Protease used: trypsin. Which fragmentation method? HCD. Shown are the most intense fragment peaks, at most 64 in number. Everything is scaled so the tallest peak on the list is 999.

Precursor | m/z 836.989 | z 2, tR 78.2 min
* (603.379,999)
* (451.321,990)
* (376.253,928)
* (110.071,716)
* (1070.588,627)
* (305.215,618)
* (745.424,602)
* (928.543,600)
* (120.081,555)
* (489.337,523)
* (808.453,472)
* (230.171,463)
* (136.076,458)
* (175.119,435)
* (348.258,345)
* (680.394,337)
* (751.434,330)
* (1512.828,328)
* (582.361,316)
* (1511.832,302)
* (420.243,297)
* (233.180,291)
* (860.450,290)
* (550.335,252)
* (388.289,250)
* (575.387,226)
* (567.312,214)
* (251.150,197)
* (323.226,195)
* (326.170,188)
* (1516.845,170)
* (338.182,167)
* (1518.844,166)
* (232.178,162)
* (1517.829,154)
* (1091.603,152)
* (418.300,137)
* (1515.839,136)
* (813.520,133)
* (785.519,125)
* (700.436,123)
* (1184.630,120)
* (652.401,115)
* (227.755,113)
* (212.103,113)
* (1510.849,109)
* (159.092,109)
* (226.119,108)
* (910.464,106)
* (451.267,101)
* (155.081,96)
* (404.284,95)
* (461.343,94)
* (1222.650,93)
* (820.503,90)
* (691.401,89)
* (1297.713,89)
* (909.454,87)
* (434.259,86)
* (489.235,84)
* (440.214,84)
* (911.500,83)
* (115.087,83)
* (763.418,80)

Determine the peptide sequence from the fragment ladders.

The precursor ion (m/z 836.989, charge 2+) has a neutral mass of 1671.963 Da.

The y series goes from the C-terminus, and its starting value is water plus a proton (19.018):
y1 451.321: +432.303 = K(+304.21)
y2 582.361: +131.040 = M
y3 745.424: +163.063 = Y
y4 860.450: +115.026 = D
y6 1070.588: +210.138 = a gap that may be L/I + P (this step gives no order)
y7 1184.630: +114.042 = N
y8 1297.713: +113.083 = L/I
Interval from the last y ion to the full peptide (MH+): 375.26 = A with the terminal +304.21

b ions in order from the N-terminus, measured from a proton (1.007):
b1 376.253: +375.246 = A with the terminal +304.21
b2 489.337: +113.084 = L/I
b3 603.379: +114.042 = N
b4 700.436: +97.057 = P
b5 813.520: +113.084 = L/I
b6 928.543: +115.023 = D
b7 1091.603: +163.060 = Y
b8 1222.650: +131.047 = M
Subtract the last b ion from the whole peptide (MH+, less water): 432.31 = K(+304.21)

We match the spectrum to (+304.21)-ALNPLDYMK(+304.21), calculated mass 1671.952 Da. Caveat: nothing in these steps tells L from I.

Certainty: 90%
Assignments: 603.379 -> b3, 451.321 -> y1, 376.253 -> b1, 1070.588 -> y6, 305.215 -> intact tag, 745.424 -> y3, 928.543 -> b6, 489.337 -> b2, 136.076 -> imm. Y, 348.258 -> a1, 582.361 -> y2, 860.450 -> y4, 575.387 -> a3, 326.170 -> PLD internal, 1091.603 -> b7, 813.520 -> b5, 785.519 -> a5, 700.436 -> b4, 1184.630 -> y7, 212.103 -> NP internal, 461.343 -> a2, 1222.650 -> b8, 1297.713 -> y8, 489.235 -> PLDY internal, 440.214 -> NPLD internal